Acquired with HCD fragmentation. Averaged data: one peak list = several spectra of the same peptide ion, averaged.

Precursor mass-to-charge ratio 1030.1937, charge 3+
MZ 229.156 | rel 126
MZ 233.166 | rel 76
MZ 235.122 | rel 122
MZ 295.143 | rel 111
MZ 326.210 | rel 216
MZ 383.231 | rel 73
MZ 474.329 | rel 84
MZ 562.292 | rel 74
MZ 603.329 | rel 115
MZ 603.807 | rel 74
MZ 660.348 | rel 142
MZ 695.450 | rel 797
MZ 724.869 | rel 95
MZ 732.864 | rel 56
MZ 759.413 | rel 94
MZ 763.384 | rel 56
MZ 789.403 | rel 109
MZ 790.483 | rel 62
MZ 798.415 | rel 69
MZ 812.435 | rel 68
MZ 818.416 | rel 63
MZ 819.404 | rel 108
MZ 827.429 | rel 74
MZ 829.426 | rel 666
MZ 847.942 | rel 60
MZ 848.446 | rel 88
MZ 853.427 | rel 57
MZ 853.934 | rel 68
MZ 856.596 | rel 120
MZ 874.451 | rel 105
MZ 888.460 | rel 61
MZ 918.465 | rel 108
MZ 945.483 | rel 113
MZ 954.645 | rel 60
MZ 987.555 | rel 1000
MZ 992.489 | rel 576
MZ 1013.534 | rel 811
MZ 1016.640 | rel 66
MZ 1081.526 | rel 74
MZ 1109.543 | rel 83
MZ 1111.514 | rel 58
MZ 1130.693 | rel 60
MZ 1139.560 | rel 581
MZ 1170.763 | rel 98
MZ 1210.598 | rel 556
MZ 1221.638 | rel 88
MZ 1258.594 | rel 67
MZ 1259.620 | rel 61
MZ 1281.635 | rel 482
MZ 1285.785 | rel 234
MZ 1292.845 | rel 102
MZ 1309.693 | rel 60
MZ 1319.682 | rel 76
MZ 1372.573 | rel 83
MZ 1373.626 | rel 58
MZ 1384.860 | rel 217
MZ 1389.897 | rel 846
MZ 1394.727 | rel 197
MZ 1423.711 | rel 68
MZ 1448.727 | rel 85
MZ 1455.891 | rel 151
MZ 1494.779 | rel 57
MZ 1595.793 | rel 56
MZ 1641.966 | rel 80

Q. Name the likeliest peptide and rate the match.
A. LSDFVEQVYKVDTAVIAAFYPEWLER (confidence 0.99)

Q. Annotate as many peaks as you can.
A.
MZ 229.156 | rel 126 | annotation ?
MZ 233.166 | rel 76 | annotation ?
MZ 235.122 | rel 122 | annotation ?
MZ 295.143 | rel 111 | annotation ?
MZ 326.210 | rel 216 | annotation ?
MZ 383.231 | rel 73 | annotation ?
MZ 474.329 | rel 84 | annotation ?
MZ 562.292 | rel 74 | annotation b5
MZ 603.329 | rel 115 | annotation y4
MZ 603.807 | rel 74 | annotation ?
MZ 660.348 | rel 142 | annotation ?
MZ 695.450 | rel 797 | annotation ?
MZ 724.869 | rel 95 | annotation ?
MZ 732.864 | rel 56 | annotation ?
MZ 759.413 | rel 94 | annotation ?
MZ 763.384 | rel 56 | annotation ?
MZ 789.403 | rel 109 | annotation b14-H2O++
MZ 790.483 | rel 62 | annotation ?
MZ 798.415 | rel 69 | annotation b14++
MZ 812.435 | rel 68 | annotation ?
MZ 818.416 | rel 63 | annotation ?
MZ 819.404 | rel 108 | annotation ?
MZ 827.429 | rel 74 | annotation ?
MZ 829.426 | rel 666 | annotation y6
MZ 847.942 | rel 60 | annotation b15++
MZ 848.446 | rel 88 | annotation b15++ isotope
MZ 853.427 | rel 57 | annotation ?
MZ 853.934 | rel 68 | annotation ?
MZ 856.596 | rel 120 | annotation ?
MZ 874.451 | rel 105 | annotation ?
MZ 888.460 | rel 61 | annotation ?
MZ 918.465 | rel 108 | annotation b8
MZ 945.483 | rel 113 | annotation ?
MZ 954.645 | rel 60 | annotation ?
MZ 987.555 | rel 1000 | annotation ?
MZ 992.489 | rel 576 | annotation y7
MZ 1013.534 | rel 811 | annotation ?
MZ 1016.640 | rel 66 | annotation ?
MZ 1081.526 | rel 74 | annotation b9
MZ 1109.543 | rel 83 | annotation ?
MZ 1111.514 | rel 58 | annotation ?
MZ 1130.693 | rel 60 | annotation ?
MZ 1139.560 | rel 581 | annotation y8
MZ 1170.763 | rel 98 | annotation ?
MZ 1210.598 | rel 556 | annotation y9
MZ 1221.638 | rel 88 | annotation ?
MZ 1258.594 | rel 67 | annotation ?
MZ 1259.620 | rel 61 | annotation ?
MZ 1281.635 | rel 482 | annotation y10
MZ 1285.785 | rel 234 | annotation ?
MZ 1292.845 | rel 102 | annotation ?
MZ 1309.693 | rel 60 | annotation ?
MZ 1319.682 | rel 76 | annotation ?
MZ 1372.573 | rel 83 | annotation ?
MZ 1373.626 | rel 58 | annotation ?
MZ 1384.860 | rel 217 | annotation ?
MZ 1389.897 | rel 846 | annotation ?
MZ 1394.727 | rel 197 | annotation y11
MZ 1423.711 | rel 68 | annotation b12
MZ 1448.727 | rel 85 | annotation b25-H2O++
MZ 1455.891 | rel 151 | annotation ?
MZ 1494.779 | rel 57 | annotation ?
MZ 1595.793 | rel 56 | annotation b14
MZ 1641.966 | rel 80 | annotation ?

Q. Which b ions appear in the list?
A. b5, b8, b9, b12, b14 and b15.